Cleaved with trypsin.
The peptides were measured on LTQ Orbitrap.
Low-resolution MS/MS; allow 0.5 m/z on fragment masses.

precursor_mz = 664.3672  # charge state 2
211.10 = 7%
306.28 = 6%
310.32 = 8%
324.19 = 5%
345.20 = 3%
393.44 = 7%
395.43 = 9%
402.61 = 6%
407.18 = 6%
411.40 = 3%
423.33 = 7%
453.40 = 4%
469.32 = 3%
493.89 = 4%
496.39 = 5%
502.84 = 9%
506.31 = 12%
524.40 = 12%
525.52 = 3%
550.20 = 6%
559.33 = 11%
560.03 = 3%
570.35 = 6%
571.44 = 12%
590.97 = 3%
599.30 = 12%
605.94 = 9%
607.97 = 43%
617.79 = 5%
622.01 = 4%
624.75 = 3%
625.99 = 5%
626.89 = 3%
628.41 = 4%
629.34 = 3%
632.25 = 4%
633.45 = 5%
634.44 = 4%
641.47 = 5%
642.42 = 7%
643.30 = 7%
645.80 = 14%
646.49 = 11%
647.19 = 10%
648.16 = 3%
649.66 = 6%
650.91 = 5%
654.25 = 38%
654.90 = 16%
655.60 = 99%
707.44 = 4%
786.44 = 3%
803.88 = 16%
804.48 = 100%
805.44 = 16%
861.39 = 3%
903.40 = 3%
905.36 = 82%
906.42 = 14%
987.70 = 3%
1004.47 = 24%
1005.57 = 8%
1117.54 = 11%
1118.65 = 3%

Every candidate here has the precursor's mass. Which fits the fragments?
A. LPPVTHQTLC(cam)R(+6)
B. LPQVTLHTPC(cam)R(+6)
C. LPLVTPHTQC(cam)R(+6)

Option C: LPLVTPHTQC(cam)R(+6).

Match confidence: 0.99
Labelled peaks: 211.10 is b2, 306.28 is b3-H2O, 324.19 is b3, 423.33 is b4, 469.32 is y3, 502.84 is y8 2+, 506.31 is b5-H2O, 524.40 is b5, 525.52 is b5 13C, 559.33 is y9 2+, 570.35 is y4, 607.97 is y10 2+, 655.60 is precursor-H2O 2+, 707.44 is y5, 786.44 is y6-H2O, 804.48 is y6, 805.44 is y6 13C, 905.36 is y7, 906.42 is y7 13C, 1004.47 is y8, 1005.57 is y8 13C, 1117.54 is y9, 1118.65 is y9 13C